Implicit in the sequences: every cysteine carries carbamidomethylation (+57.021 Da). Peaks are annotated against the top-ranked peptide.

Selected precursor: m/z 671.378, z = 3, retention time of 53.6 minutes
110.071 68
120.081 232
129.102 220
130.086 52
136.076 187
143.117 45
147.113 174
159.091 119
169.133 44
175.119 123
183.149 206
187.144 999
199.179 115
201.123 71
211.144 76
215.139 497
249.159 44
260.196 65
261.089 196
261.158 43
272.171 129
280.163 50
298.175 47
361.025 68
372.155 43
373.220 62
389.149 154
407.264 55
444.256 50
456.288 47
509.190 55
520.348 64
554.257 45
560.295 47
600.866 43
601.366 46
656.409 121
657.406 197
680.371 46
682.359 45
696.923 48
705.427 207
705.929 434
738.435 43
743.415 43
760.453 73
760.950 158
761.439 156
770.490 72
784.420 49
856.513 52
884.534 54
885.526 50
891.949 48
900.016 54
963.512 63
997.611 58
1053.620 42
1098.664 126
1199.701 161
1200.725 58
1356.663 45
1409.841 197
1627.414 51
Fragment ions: y1 +K = 147.113, y2 +I = 260.196, y3 +F = 407.264, y4 +L = 520.348, y5 +H = 657.406, y6 +I = 770.490, y7 +N = 884.534, y8 +L = 997.611, y9 +T = 1098.664, y10 +T = 1199.701, y12 +PL = 1409.841, y12^2+ = 705.427, b2 +TL = 215.139, y1-18 = 129.102, y1-17 = 130.086, y13-18^2+ = 760.453, y13-17^2+ = 760.950, a2 = 187.144, PL-28 internal = 183.149, PL internal = 211.144, ME internal = 261.089, LF internal = 261.158, MEQ internal = 389.149, imm H = 110.071, imm F = 120.081
Putative IDs:
1. TLMEQPLTTLNIHLFIK [99%]
Formula: C93H154N22O25S
Share of listed intensity explained: 60%
Bond coverage: 12 of 16
Taxon: Homo sapiens
Neutral mass: 2011.112 Da
Order not shown by the fragments: T1-L2, M3-Q5, P6-L7

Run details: Taxonomy: Homo sapiens. The digesting enzyme was trypsin. The spectra were recorded with HCD fragmentation.